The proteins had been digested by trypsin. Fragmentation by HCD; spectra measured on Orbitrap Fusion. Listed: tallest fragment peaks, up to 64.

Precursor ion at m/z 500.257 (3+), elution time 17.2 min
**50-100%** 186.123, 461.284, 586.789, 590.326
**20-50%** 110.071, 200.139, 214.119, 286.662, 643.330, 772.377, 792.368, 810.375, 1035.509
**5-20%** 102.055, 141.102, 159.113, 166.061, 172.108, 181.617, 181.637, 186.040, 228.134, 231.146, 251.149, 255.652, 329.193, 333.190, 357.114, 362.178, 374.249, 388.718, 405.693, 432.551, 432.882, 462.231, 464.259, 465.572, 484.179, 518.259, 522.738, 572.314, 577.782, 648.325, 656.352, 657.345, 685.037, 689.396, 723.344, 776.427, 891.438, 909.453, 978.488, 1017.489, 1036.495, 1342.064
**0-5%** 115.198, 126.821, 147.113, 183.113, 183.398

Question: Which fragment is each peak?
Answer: immonium E (102.055), immonium H (110.071), y(1) (147.113), a(2) (186.123), b(2) (214.119), y(4)(2+) (231.146), internal-IH (251.149), y(5)-H2O(2+) (286.662), b(7)(2+) (362.178), y(3) (374.249), y(7)(2+) (388.718), b(8)(2+) (405.693), y(4) (461.284), b(4) (464.259), y(10)(2+) (518.259), y(5)-H2O (572.314), y(11)-H2O(2+) (577.782), y(11)(2+) (586.789), y(5) (590.326), y(12)(2+) (643.330), y(6) (689.396), b(7) (723.344), y(7) (776.427), b(8)-H2O (792.368), b(8) (810.375), b(9) (909.453), y(9) (978.488), y(10) (1035.509)

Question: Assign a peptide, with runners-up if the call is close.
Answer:
1. NVIHGSDSVESARK, secure